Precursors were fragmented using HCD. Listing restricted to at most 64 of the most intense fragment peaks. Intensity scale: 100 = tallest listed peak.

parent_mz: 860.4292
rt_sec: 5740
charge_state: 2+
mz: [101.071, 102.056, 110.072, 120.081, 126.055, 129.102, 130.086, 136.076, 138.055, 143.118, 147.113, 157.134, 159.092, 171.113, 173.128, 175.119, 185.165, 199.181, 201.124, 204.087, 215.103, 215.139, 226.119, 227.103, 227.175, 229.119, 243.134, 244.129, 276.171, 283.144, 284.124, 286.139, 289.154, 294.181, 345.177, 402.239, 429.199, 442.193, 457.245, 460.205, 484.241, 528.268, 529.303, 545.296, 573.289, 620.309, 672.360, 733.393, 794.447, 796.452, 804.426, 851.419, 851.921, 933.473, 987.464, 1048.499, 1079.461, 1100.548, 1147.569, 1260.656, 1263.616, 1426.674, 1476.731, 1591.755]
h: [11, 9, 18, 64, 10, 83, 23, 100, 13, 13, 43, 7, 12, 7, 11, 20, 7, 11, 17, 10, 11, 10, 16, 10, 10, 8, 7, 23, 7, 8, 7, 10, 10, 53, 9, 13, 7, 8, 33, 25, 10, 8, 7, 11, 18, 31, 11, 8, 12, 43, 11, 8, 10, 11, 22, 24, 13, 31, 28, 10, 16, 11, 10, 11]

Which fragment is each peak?
147.113 (y1 +K) | 294.181 (y2 +F) | 457.245 (y3 +Y) | 620.309 (y4 +Y) | 733.393 (y5 +I) | 804.426 (y6 +A) | 933.473 (y7 +E) | 1048.499 (y8 +D) | 1147.569 (y9 +V) | 1260.656 (y10 +I) | 1476.731 (y12 +TD) | 1591.755 (y13 +D) | 244.129 (b2 +KD) | 345.177 (b3 +T) | 460.205 (b4 +D) | 573.289 (b5 +I) | 672.360 (b6 +V) | 987.464 (b9 +DEA) | 1100.548 (b10 +I) | 1263.616 (b11 +Y) | 1426.674 (b12 +Y) | 129.102 (y1-H2O) | 130.086 (y1-NH3) | 276.171 (y2-H2O) | 226.119 (b2-H2O) | 227.103 (b2-NH3) | 442.193 (b4-H2O) | 545.296 (a5) | 851.419 (prec-H2O^2) | 851.921 (prec-NH3^2) | 201.124 (internal-DI-CO) | 215.103 (internal-VD) | 229.119 (internal-DI) | 429.199 (internal-DEAI) | 102.056 (E immonium) | 120.081 (F immonium) | 136.076 (Y immonium)

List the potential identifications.
1. KDTDIVDEAIYYFK 99%

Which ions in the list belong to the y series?
y1, y2, y3, y4, y5, y6, y7, y8, y9, y10, y12 and y13.

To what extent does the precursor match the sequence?
Theory gives m/z 860.4274; the error is then +2.1 ppm.